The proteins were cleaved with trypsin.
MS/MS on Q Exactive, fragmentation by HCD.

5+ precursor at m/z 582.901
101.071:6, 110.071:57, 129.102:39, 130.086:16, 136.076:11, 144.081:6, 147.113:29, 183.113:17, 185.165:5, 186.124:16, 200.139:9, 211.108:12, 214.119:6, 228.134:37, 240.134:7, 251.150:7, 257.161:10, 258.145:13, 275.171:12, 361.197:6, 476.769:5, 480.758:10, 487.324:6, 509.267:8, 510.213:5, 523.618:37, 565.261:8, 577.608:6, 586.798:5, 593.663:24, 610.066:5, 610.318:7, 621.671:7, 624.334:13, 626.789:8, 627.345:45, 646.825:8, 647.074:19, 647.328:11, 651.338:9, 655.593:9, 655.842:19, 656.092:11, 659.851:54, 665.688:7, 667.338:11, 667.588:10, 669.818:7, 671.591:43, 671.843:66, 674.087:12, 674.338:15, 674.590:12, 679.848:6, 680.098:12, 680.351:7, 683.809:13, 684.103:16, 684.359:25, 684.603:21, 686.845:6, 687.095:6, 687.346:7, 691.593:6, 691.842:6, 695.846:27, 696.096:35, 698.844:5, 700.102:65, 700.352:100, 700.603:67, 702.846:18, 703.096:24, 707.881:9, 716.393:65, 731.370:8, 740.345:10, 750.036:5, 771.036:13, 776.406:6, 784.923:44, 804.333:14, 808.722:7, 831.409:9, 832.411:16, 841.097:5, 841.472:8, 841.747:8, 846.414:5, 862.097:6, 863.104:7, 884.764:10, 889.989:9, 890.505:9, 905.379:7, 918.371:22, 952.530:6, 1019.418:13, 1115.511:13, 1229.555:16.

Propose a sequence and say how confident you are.
INVM[Oxidation]NRGDDTPLHLAASHGHRDIVQK (0.99)

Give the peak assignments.
- y13++, 716.39
- immonium H, 110.07
- y12++, 659.85
- y17+++, 627.35
- y14++, 784.92
- y1-H2O, 129.10
- b2, 228.13
- y14+++, 523.62
- y1, 147.11
- y16+++, 593.66
- b11, 1229.56
- b15++, 832.41
- y1-NH3, 130.09
- y11++, 624.33
- y2-NH3, 258.15
- y2, 275.17
- b2-NH3, 211.11
- b13++, 740.35
- y2-H2O, 257.16
- y12-NH3++, 651.34
- y13-NH3++, 707.88
- y16++, 889.99
- a2, 200.14
- y15++, 841.47
- b22+++, 808.72
- y18+++, 665.69
- y14-NH3++, 776.41
- y4, 487.32
- y8, 952.53
- immonium Q, 101.07
- y23+++, 862.10
- b23+++, 846.41
- y8++, 476.77

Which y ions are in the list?
y1, y2, y4, y8, y11, y12, y13, y14, y15, y16, y17, y18 and y23.

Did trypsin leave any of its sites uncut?
Missed cleavages: 2; C-terminal to R6 and R21.

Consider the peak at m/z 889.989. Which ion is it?
The peak at m/z 889.989 is the ion y16++, which here means the last 16 residues (PLHLAASHGHRDIVQK), charge 2+.

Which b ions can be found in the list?
b2, b11, b13, b15, b22 and b23.